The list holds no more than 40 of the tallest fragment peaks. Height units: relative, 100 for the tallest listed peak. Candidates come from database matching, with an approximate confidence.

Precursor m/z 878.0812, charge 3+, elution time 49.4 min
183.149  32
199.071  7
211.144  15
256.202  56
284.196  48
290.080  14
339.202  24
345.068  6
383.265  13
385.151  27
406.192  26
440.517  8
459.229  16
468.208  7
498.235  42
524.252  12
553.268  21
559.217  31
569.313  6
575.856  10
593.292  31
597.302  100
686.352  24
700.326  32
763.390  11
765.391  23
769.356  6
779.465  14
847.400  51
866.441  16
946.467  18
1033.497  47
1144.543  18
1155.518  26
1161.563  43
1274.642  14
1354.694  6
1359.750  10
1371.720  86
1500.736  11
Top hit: (ac)-M(ox)DWLVPATC(cam)EPIQSVFFFSGDK - 0.90
Formula: C121H174N26O36S2
Monoisotopic mass: 2631.2025 Da
Matched intensity: 36%
Bonds covered: 10 of 21
Source protein: Vitronectin (VTN, P04004)
Taxon: Homo sapiens
Observed mass: 2631.222 Da
Residues whose order the peaks leave open: M1-C9, S19-K22
Peak annotations:
ion	m/z
y4+	406.19
y5+	553.27
y6+	700.33
y7+	847.40
y8+	946.47
y9+	1033.50
y10+	1161.56
y11+	1274.64
y12++	686.35
y13+	1500.74
y10-NH3+	1144.54
int. PIQ	339.20
int. PATC(cam)E	559.22

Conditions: Source species: Homo sapiens. The sample: run type: fraction series; strain: Hep3B; material: cells; health: hepatocellular carcinoma; method: Q Exactive, data-dependent LC-MS/MS; fraction: fraction 16. Spectra were acquired by HCD fragmentation.